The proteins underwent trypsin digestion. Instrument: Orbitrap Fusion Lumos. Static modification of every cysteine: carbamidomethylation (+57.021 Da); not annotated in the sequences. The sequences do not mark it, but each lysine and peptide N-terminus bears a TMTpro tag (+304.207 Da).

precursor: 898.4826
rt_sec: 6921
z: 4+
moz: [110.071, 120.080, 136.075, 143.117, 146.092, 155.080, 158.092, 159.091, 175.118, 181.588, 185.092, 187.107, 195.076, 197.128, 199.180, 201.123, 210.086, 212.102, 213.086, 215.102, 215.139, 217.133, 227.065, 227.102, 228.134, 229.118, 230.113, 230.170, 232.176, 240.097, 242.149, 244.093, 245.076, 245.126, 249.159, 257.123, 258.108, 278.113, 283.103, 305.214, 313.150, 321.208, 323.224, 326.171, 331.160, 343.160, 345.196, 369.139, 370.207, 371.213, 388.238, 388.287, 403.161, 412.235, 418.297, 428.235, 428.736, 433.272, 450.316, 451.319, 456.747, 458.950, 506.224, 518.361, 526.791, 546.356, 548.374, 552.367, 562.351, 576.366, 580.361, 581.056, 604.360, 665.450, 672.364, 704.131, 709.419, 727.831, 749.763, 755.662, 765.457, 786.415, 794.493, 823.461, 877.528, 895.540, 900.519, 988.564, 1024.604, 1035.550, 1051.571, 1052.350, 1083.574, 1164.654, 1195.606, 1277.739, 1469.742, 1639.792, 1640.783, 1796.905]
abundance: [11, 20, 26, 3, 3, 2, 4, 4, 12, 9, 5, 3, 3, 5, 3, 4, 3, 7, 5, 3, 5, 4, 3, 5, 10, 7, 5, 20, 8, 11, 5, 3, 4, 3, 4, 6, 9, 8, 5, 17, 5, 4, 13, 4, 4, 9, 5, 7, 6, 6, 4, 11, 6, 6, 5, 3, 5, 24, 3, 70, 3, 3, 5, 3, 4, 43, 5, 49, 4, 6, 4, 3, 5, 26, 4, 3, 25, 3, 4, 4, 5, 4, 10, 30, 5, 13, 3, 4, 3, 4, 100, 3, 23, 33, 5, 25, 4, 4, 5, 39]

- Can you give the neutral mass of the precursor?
  3589.901 Da. Working: subtract the proton mass 1.00728 from the m/z, then multiply by 4.

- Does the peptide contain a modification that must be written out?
  No modifications to list.

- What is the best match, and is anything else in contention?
  QLYNLDIIQQEYINDEGLTQTELTK
Reliability: confident

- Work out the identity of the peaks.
  immonium Y (136.08); int(LT-H2O) (197.13); int(LD-CO) (201.12); int(TQ-H2O) (212.10); int(LT) (215.14); int(DE-H2O) (227.07); int(NL) (228.13); int(LD) (229.12); int(TQ) (230.11); int(QE-H2O) (240.10); int(IQ) (242.15); int(DE) (245.08); int(QQ) (257.12); int(QE) (258.11); int(YN) (278.11); cleaved tag (305.21); int(TQT-H2O) (313.15); int(TQT) (331.16); int(NLD) (343.16); int(IQQ) (370.21); b1 (433.27); y1 (451.32); int(YNLD) (506.22); a2 (518.36); b2 (546.36); y2 (552.37); y3 (665.45); b3 (709.42); y4 (794.49); b4 (823.46); y5-H2O (877.53); y5 (895.54); b6 (1051.57); b7 (1164.65); b8 (1277.74)

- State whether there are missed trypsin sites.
  Zero missed sites.

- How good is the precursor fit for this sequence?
  With a calculated m/z of 898.4826, the error comes to 0.0 ppm.

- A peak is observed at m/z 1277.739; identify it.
  m/z 1277.739: b8, the first 8 residues (QLYNLDII), charge 1+.